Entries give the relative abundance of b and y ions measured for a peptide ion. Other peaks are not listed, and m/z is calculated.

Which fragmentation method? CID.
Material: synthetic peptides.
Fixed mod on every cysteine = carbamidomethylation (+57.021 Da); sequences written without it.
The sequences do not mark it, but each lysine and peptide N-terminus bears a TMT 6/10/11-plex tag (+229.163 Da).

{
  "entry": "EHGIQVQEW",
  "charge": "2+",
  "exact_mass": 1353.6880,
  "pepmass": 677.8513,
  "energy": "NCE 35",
  "mass": [575.806, 893.504, 511.285, 666.377, 397.722, 1021.563, 447.256, 794.436, 496.272, 561.267, 462.198, 553.293, 334.140, 359.213, 802.409, 205.097, 689.325, 859.431, 996.490],
  "RelativeIntensity": [100, 21, 16, 16, 13, 12, 11, 11, 5, 5, 3, 3, 2, 2, 2, 1, 1, 1, 1],
  "annotation": ["b8++", "b6", "b7++", "b4", "b5++", "b7", "b6++", "b5", "b2", "y4", "y3", "b3", "y2", "b1", "y6", "y1", "y5", "y7", "y8"]
}

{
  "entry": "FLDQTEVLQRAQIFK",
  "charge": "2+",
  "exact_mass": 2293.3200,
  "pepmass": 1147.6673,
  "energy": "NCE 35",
  "mass": [845.496, 605.350, 1689.985, 963.498, 1062.567, 523.344, 1919.059, 1331.836, 1771.990, 1119.684, 835.524, 376.276, 991.625, 1232.768, 1460.879, 959.552, 903.010, 1658.906, 377.239, 1561.926, 490.323, 636.428, 829.957, 886.499, 1175.651, 1303.710, 1805.012, 733.408, 834.456, 1459.811, 666.422, 764.487, 765.927, 1530.848, 1918.096, 781.467, 730.409, 560.345, 616.887],
  "RelativeIntensity": [100, 98, 65, 45, 45, 38, 38, 36, 32, 29, 27, 26, 26, 26, 26, 23, 21, 21, 19, 19, 18, 17, 17, 15, 15, 15, 15, 14, 14, 14, 12, 12, 10, 10, 9, 7, 6, 1, 1],
  "annotation": ["y12++", "b3", "y12", "b6", "b7", "y2", "b14", "y9", "b13", "y7", "y5", "y1", "y6", "y8", "y10", "y14++", "y13++", "b12", "b1", "y11", "b2", "y3", "b12++", "b13++", "b8", "b9", "y13", "b4", "b5", "b10", "y9++", "y4", "b11++", "b11", "y14", "y11++", "b10++", "y7++", "y8++"]
}

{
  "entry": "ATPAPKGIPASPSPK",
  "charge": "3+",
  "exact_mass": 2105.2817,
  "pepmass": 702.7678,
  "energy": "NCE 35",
  "mass": [597.884, 912.535, 853.024, 541.342, 657.413, 473.328, 768.979, 725.445, 681.929, 541.824, 402.255, 744.445, 903.548, 513.313, 817.488, 301.207, 570.345, 1194.761, 376.276, 804.498, 815.482, 1082.641, 456.771, 560.361, 646.411, 667.398, 1025.619, 1081.677, 372.726, 866.014],
  "RelativeIntensity": [100, 90, 39, 34, 34, 32, 29, 27, 24, 22, 16, 16, 16, 13, 12, 9, 9, 7, 5, 4, 4, 4, 3, 3, 3, 3, 3, 2, 1, 1],
  "annotation": ["b8++", "y7", "y13++", "b7++", "y4", "y2", "y11++", "b11++", "b10++", "y9++", "b2", "y5", "y14++", "y8++", "b13++", "b1", "b4", "b8", "y1", "y12++", "y6", "y9", "y7++", "y3", "b9++", "b5", "y8", "b7", "y5++", "b14++"]
}

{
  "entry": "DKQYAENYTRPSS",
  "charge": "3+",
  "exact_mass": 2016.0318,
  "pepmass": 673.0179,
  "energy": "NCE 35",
  "mass": [654.353, 836.928, 597.332, 735.885, 497.292, 658.299, 824.390, 532.811, 786.409, 415.760, 446.236, 345.197, 547.283, 710.347, 953.432, 1024.469, 1187.533, 912.986, 351.731, 594.270, 702.455, 864.459, 993.577, 477.220, 830.514, 1064.614, 1193.657, 1315.591, 274.145, 1307.700],
  "RelativeIntensity": [100, 95, 85, 80, 67, 67, 49, 48, 46, 39, 36, 31, 28, 26, 26, 26, 16, 15, 10, 5, 5, 5, 5, 3, 3, 3, 3, 3, 2, 2],
  "annotation": ["b7++", "y12++", "b6++", "b8++", "b4++", "y11++", "y7", "b5++", "b9++", "b3++", "y4", "b1", "y5", "y6", "y8", "y9", "y10", "b11++", "b2++", "y10++", "b2", "b10++", "b4", "y8++", "b3", "b5", "b6", "y11", "y5++", "b7"]
}

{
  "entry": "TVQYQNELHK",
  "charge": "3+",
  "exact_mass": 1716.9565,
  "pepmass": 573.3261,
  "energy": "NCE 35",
  "mass": [513.335, 376.276, 558.345, 257.171, 626.419, 849.467, 721.408, 1092.552, 671.851, 313.713, 1205.636, 430.286, 435.256, 869.504, 755.461, 963.510, 499.285, 378.234, 331.218, 644.846, 694.380, 580.817],
  "RelativeIntensity": [100, 65, 49, 35, 25, 25, 20, 20, 19, 18, 18, 11, 10, 9, 6, 6, 5, 4, 3, 2, 2, 1],
  "annotation": ["y2", "y1", "b3", "y2++", "y3", "b5", "b4", "b7", "b9++", "y3++", "b8", "b2", "y5++", "y5", "y4", "b6", "y6++", "y4++", "b1", "y8++", "y9++", "y7++"]
}

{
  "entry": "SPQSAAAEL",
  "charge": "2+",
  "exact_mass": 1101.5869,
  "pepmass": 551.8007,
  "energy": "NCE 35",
  "mass": [542.314, 842.457, 771.420, 700.383, 261.145, 332.182, 403.219, 474.256, 317.202, 971.500],
  "RelativeIntensity": [100, 56, 36, 17, 14, 11, 11, 6, 3, 3],
  "annotation": ["b3", "b7", "b6", "b5", "y2", "y3", "y4", "y5", "b1", "b8"]
}

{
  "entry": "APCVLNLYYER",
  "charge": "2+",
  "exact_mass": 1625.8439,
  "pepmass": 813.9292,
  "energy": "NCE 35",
  "mass": [1326.651, 301.207, 663.829, 970.499, 997.570, 657.359, 1160.634, 1452.740, 884.486, 770.443, 857.415, 630.288, 1069.568, 558.291, 743.372, 467.225, 1229.598, 1323.697],
  "RelativeIntensity": [100, 27, 13, 13, 12, 11, 11, 11, 10, 9, 9, 8, 8, 5, 5, 4, 4, 4],
  "annotation": ["y10", "b1", "y10++", "y7", "b7", "b4", "b8", "b10", "b6", "b5", "y6", "y4", "y8", "b3", "y5", "y3", "y9", "b9"]
}

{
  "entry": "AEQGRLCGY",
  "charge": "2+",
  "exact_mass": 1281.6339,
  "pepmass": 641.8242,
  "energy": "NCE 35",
  "mass": [430.250, 853.398, 386.219, 551.287, 982.441, 522.777, 558.308, 301.207, 725.340, 399.133, 615.330, 442.761, 771.431, 239.103, 512.217, 668.318, 884.515, 1101.567, 182.081, 491.724, 1044.546],
  "RelativeIntensity": [100, 87, 68, 59, 52, 51, 47, 35, 30, 25, 21, 15, 11, 10, 7, 7, 6, 3, 2, 2, 1],
  "annotation": ["b2", "y7", "b5++", "b8++", "y8", "b7++", "b3", "b1", "y6", "y3", "b4", "b6++", "b5", "y2", "y4", "y5", "b6", "b8", "y1", "y8++", "b7"]
}

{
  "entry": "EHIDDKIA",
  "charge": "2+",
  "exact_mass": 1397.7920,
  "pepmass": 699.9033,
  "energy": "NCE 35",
  "mass": [560.397, 839.410, 655.379, 724.383, 675.424, 598.837, 1040.594, 359.213, 790.451, 496.272, 609.356, 903.535, 520.801, 452.271, 338.216],
  "RelativeIntensity": [100, 87, 84, 66, 64, 54, 28, 24, 24, 21, 18, 17, 14, 2, 1],
  "annotation": ["y3", "b5", "b7++", "b4", "y4", "b6++", "y7", "b1", "y5", "b2", "b3", "y6", "y7++", "y6++", "y4++"]
}

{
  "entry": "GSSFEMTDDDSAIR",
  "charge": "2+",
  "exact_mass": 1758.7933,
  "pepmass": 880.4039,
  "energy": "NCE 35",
  "mass": [1314.536, 446.272, 1084.482, 1199.509, 676.326, 561.299, 737.367, 868.407, 1023.441, 1585.689, 969.455, 608.324, 1472.605, 791.353, 1152.484, 1299.552, 1401.568, 461.256, 892.401, 1386.584, 1473.616, 359.240, 374.224, 446.704, 576.745, 693.796, 650.280],
  "RelativeIntensity": [100, 82, 82, 76, 62, 59, 38, 24, 21, 21, 18, 15, 15, 12, 12, 12, 12, 9, 9, 9, 9, 6, 6, 6, 6, 6, 3],
  "annotation": ["b10", "y4", "b8", "b9", "y6", "y5", "b5", "b6", "y9", "b13", "b7", "b4", "b12", "y7", "y10", "y11", "b11", "b3", "y8", "y12", "y13", "y3", "b2", "y8++", "y10++", "y12++", "y11++"]
}

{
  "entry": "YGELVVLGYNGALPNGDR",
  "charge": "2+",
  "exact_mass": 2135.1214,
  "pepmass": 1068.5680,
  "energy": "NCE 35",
  "mass": [791.450, 1003.603, 1133.533, 890.518, 579.298, 692.382, 1246.617, 1345.686, 558.263, 799.406, 1578.873, 1444.754, 1465.789, 1557.838, 913.449, 1743.902, 671.347, 393.234, 1962.017, 1076.512, 1223.687, 1337.730, 450.255, 742.384, 1394.752, 457.228, 872.455, 461.210, 673.347, 779.423, 1675.926, 1686.881, 1789.969, 347.167, 623.812],
  "RelativeIntensity": [100, 93, 83, 81, 65, 64, 57, 49, 44, 41, 37, 33, 29, 27, 21, 19, 18, 14, 13, 12, 11, 10, 9, 6, 6, 4, 4, 3, 3, 3, 3, 3, 3, 2, 1],
  "annotation": ["b5", "b7", "y11", "b6", "b3", "b4", "y12", "y13", "y5", "y8", "b13", "y14", "b12", "y15", "y9", "y17", "y6", "b1", "b17", "y10", "b9", "b10", "b2", "y7", "b11", "y9++", "y17++", "y4", "y13++", "y15++", "b14", "y16", "b15", "y3", "y12++"]
}